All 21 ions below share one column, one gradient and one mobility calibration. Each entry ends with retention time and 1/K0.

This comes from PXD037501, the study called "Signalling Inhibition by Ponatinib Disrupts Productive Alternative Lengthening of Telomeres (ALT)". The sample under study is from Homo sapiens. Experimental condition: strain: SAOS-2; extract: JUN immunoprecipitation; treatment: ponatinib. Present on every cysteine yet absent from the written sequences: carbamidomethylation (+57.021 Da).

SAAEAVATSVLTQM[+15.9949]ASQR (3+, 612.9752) RT 48.0 min; 1/K0 = 0.836
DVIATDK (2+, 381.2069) RT 12.5 min; 1/K0 = 0.710
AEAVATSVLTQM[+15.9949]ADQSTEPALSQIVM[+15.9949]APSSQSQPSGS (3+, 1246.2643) RT 78.5 min; 1/K0 = 1.110
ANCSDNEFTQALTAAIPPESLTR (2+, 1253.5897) RT 78.8 min; 1/K0 = 1.273
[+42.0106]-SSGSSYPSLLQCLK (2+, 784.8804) RT 71.2 min; 1/K0 = 0.977
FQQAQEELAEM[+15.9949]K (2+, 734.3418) RT 23.3 min; 1/K0 = 0.970
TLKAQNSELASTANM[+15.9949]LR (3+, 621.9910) RT 30.3 min; 1/K0 = 0.879
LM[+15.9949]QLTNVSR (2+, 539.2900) RT 21.1 min; 1/K0 = 0.818
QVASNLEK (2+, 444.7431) RT 10.0 min; 1/K0 = 0.774
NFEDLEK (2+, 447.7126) RT 23.9 min; 1/K0 = 0.743
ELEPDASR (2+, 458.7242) RT 13.0 min; 1/K0 = 0.768
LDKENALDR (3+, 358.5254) RT 12.5 min; 1/K0 = 0.687
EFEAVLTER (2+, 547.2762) RT 39.7 min; 1/K0 = 0.835
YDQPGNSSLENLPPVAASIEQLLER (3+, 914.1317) RT 89.6 min; 1/K0 = 0.944
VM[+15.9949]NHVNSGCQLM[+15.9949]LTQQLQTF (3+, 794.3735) RT 64.4 min; 1/K0 = 0.869
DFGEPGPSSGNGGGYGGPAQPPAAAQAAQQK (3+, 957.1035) RT 43.4 min; 1/K0 = 0.942
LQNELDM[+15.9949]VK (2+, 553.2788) RT 24.3 min; 1/K0 = 0.842
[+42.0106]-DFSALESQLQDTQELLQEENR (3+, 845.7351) RT 86.5 min; 1/K0 = 0.967
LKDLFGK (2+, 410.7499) RT 22.4 min; 1/K0 = 0.733
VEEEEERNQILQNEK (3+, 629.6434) RT 21.2 min; 1/K0 = 0.751
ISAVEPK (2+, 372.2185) RT 12.9 min; 1/K0 = 0.705